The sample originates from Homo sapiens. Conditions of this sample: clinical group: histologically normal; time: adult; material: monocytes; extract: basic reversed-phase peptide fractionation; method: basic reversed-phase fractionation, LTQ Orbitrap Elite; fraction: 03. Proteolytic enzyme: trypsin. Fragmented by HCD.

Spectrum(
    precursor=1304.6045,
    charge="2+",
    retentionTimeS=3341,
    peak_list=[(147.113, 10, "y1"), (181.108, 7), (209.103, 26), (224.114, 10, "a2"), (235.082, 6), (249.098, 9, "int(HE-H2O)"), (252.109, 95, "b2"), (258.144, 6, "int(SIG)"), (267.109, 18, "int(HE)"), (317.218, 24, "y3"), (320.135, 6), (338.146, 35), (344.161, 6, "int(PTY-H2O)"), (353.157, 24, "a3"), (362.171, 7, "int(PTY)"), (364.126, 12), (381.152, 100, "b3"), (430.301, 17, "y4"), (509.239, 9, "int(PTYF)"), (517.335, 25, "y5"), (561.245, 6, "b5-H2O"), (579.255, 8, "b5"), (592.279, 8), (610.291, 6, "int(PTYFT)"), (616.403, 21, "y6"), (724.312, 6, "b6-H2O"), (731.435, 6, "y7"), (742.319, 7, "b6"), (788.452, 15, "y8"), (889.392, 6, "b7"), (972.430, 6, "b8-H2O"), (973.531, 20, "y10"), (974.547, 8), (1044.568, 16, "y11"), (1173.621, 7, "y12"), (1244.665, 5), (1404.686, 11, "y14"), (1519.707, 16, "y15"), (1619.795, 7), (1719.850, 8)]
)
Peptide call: [Carbamyl]-AHEPTYFTVDC[Carbamidomethyl]AEAGQGDVSIGIK
Confidence: 99%
Modified residues: carbamylation on the N-terminus and carbamidomethylation on C11 | Calculated mass: 2607.1911 Da | Precursor error: +1.3 ppm | Matched intensity: 80% | Bond coverage: 17 of 23 | From protein: Filamin-A (FLNA, P21333) | Protein positions: 786-809 | Protein's organism: Homo sapiens | Observed mass: 2607.194 Da